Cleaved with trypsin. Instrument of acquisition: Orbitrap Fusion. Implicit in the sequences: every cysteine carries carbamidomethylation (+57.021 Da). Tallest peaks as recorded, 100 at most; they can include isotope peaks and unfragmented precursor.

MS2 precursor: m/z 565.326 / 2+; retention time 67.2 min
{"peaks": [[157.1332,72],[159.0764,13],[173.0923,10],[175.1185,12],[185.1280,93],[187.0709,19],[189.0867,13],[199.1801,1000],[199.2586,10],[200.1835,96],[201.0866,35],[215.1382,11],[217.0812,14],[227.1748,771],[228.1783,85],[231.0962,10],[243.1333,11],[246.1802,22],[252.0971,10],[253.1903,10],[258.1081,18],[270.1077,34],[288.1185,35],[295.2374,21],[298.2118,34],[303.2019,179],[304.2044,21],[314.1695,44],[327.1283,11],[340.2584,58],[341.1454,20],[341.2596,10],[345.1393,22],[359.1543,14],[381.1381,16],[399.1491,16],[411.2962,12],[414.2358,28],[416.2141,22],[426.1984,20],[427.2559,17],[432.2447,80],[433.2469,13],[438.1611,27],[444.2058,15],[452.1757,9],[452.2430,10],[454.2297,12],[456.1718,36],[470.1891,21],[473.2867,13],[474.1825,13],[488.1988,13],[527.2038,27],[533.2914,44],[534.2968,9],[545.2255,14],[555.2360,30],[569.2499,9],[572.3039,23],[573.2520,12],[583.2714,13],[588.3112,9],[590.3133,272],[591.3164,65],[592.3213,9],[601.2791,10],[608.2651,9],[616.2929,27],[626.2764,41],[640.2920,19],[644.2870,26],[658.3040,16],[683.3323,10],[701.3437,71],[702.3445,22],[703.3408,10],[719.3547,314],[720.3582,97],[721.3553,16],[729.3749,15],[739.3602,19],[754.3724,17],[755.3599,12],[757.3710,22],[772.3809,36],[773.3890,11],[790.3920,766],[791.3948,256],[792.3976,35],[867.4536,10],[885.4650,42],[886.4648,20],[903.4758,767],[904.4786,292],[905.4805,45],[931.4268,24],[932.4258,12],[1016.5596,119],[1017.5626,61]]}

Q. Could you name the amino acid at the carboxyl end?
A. Lysine (K)

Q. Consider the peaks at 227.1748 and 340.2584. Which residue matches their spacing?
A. Subtraction gives 113.0836, which matches the residue mass of leucine or isoleucine (L/I) (113.0841).

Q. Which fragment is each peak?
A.
a2 199.1801
b2 227.1748
y9 903.4758
y8 790.3920
y7 719.3547
y9 isotope 904.4786
y6 590.3133
y8 isotope 791.3948
y3 303.2019
y10 1016.5596
y7 isotope 720.3582
a2 isotope 200.1835
int(IA) 185.1280
b2 isotope 228.1783
y4 432.2447
int(IA-CO) 157.1332
y7-H2O 701.3437
y6 isotope 591.3164
y10 isotope 1017.5626
b3 340.2584
y9 2nd isotope 905.4805
int(IAE) 314.1695
y5 533.2914
y9-H2O 885.4650
y8-H2O 772.3809
int(EGT) 288.1185
int(AE) 201.0866
y8 2nd isotope 792.3976
int(LIA) 298.2118
int(EGT-H2O) 270.1077
y4-H2O 414.2358
y6-H2O 572.3039
y2 246.1802
int(GTEG) 345.1393
y7-H2O isotope 702.3445
y3 isotope 304.2044
y9-H2O isotope 886.4648
int(EG) 187.0709
int(AEG) 258.1081
int(LIAE) 427.2559
y7 2nd isotope 721.3553
int(AEGT) 359.1543
y4 isotope 433.2469
int(GT) 159.0764
b4 411.2962
y8-H2O isotope 773.3890
int(TE) 231.0962
int(AE-CO) 173.0923
b3 isotope 341.2596
y9++ 452.2430
y6 2nd isotope 592.3213
y5 isotope 534.2968

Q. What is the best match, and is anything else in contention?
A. ILIAEGTEGVK
Confidence in the match: 99%

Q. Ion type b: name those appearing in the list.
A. b2, b3 and b4.